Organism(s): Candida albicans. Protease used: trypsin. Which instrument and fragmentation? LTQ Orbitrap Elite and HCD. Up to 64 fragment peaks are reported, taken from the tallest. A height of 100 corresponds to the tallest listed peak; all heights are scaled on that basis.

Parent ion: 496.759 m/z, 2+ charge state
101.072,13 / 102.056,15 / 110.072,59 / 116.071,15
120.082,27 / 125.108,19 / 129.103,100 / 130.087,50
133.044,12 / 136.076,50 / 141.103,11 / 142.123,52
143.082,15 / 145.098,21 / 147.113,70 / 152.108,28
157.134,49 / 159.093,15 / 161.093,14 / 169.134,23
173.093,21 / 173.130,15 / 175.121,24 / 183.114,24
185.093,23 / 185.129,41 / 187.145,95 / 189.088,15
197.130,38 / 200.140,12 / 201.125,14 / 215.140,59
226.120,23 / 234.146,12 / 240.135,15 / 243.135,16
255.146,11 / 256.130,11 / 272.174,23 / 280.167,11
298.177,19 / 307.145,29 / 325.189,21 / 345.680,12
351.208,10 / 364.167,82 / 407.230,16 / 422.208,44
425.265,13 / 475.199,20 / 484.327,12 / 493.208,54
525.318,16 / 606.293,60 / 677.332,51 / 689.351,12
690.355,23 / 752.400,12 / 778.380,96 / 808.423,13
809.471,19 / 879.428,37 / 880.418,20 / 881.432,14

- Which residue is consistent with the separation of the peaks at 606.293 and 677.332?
  Measured gap 71.039 versus residue mass 71.037: a match to alanine (A).

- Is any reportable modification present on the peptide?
  Yes, it has carbamidomethylation on C8.

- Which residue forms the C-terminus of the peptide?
  K, that is, lysine.

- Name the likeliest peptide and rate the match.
  LTTALEGC[Carbamidomethyl]K
Match confidence: 0.99
Not ruled out: -

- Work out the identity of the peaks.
  y1: 147.113
y2: 307.145
y3: 364.167
y4: 493.208
y5: 606.293
y6: 677.332
y7: 778.380
y8: 879.428
b2: 215.140
y1-18: 129.103
y1-17: 130.087
y4-18: 475.199
b2-18: 197.130
b3-18: 298.177
a2: 187.145
internal TA-28: 145.098
internal AL-28: 157.134
internal TA: 173.093
internal AL: 185.129
internal LE: 243.135
E immonium: 102.056
C(cam) immonium: 133.044

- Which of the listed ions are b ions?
  b2.

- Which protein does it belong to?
  Mitochondrial genome maintenance protein MGM101 (MGM101, Q5AI97), residues 204 to 212.